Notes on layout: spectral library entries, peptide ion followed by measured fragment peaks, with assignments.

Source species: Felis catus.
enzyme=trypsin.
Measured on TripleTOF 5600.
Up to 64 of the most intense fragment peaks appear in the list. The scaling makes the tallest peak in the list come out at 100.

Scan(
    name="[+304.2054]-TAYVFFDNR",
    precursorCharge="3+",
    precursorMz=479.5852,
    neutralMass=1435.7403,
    ions={103.054: 7, 112.087: (7, "Imm-R-NH3"), 136.076: (100, "Imm-Y"), 141.091: 6, 143.108: 13, 145.104: 13, 147.111: 12, 149.115: 8, 153.107: 15, 157.104: 6, 158.093: (15, "y1-NH3"), 162.093: 5, 175.119: (41, "y1"), 201.183: 21, 203.185: 9, 205.191: 5, 219.149: 7, 219.191: 6, 221.196: 5, 232.142: 5, 235.110: (8, "int. AY"), 238.085: 6, 255.114: 8, 263.103: (6, "int. FD"), 267.150: 13, 272.137: (28, "y2-NH3"), 288.204: 15, 289.162: (94, "y2"), 305.211: (13, "intact tag"), 362.233: 26, 370.139: 7, 374.226: 17, 374.244: 5, 378.264: (7, "a1"), 388.243: 56, 389.253: 5, 392.246: 12, 393.229: 12, 404.191: (12, "y3"), 405.278: 6, 406.247: 16, 406.262: (26, "b1"), 418.291: 6, 431.288: 9, 433.262: 10, 449.302: (14, "a2"), 451.315: 12, 452.276: 10, 459.276: 16, 459.291: (14, "b2-H2O"), 477.259: 14, 477.294: (87, "b2"), 505.330: 8, 551.255: (29, "y4"), 556.288: 7, 612.364: (26, "a3"), 622.364: 5, 633.379: 6, 640.356: (46, "b3"), 685.357: 6, 698.308: 18, 698.336: (33, "y5"), 739.423: (8, "b4"), 797.383: (9, "y6")}
)
Chance of being right: 0.99